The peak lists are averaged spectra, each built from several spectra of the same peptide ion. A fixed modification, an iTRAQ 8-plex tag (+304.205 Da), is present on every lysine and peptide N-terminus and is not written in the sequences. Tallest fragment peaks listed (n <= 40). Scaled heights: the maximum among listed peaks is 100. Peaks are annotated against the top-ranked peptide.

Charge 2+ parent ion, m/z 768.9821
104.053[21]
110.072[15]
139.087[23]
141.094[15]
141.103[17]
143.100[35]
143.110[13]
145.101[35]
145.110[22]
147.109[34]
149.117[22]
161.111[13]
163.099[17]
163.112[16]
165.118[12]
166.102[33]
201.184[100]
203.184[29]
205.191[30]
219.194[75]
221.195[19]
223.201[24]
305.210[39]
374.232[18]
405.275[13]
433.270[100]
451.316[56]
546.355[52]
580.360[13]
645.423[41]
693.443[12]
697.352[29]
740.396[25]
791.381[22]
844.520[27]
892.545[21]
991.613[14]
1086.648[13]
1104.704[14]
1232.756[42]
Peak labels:
ion	m/z
y1	451.316
y2	580.360
y3	693.443
y5	892.545
y6	991.613
y7	1104.704
b1	433.270
b2	546.355
b3	645.423
b5	844.520
b7	1086.648
a1	405.275
tag ion	305.210
Likeliest peptide: QLVAQLEK (confidence 99%)
Modifications: only the fixed ones
Molecular formula: C55[13C]14H121N17[15N]2O19
Theoretical neutral mass: 1535.9497 Da
Share of listed intensity explained: 36%
Bonds covered: 6 of 7
Order not fixed by the main ion series: A4-Q5

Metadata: Species: Escherichia coli. Ions fragmented via HCD.